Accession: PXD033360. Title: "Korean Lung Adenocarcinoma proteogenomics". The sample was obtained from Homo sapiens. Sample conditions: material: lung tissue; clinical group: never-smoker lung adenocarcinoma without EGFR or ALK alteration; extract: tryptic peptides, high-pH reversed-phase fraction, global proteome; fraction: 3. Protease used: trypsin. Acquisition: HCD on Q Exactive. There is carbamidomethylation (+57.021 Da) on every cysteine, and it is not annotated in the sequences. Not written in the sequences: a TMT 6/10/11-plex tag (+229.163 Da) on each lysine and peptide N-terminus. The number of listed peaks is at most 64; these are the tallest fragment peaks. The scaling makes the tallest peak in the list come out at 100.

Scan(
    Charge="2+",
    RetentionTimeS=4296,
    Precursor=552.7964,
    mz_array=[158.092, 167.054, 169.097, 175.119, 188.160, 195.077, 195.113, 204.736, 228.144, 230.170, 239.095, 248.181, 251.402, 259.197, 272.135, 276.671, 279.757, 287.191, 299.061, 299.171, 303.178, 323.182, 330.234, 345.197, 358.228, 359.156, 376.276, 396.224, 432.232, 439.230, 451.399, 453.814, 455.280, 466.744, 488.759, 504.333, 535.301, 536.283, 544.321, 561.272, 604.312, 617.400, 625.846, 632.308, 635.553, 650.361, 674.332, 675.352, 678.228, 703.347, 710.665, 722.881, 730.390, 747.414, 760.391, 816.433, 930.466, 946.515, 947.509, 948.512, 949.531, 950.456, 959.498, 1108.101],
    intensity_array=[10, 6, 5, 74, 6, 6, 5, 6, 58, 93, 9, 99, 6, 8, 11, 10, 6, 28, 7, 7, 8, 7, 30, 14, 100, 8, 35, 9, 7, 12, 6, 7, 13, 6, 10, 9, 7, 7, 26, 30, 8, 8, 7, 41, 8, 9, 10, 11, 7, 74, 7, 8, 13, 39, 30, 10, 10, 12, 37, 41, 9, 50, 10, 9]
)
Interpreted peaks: whole tag at 230.170, y1 at 175.119, b5 at 703.347, b4 at 632.308, b3 at 561.272, y7 at 760.391, y5 at 544.321, b1 at 345.197, y2-NH3 at 272.135, a5 at 675.352, b6 at 816.433, y1-NH3 at 158.092, b7 at 930.466, a4 at 604.312, int(SEAA) at 359.156, b2 at 432.232, int(AIN) at 299.171
Suggested sequence: DSEAAINR
Probability correct: 99%
Share of listed intensity explained: 36%
Backbone bonds with an ion: 7 of 7
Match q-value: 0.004
Observed mass: 1103.578 Da
Order not fixed by the main ion series: none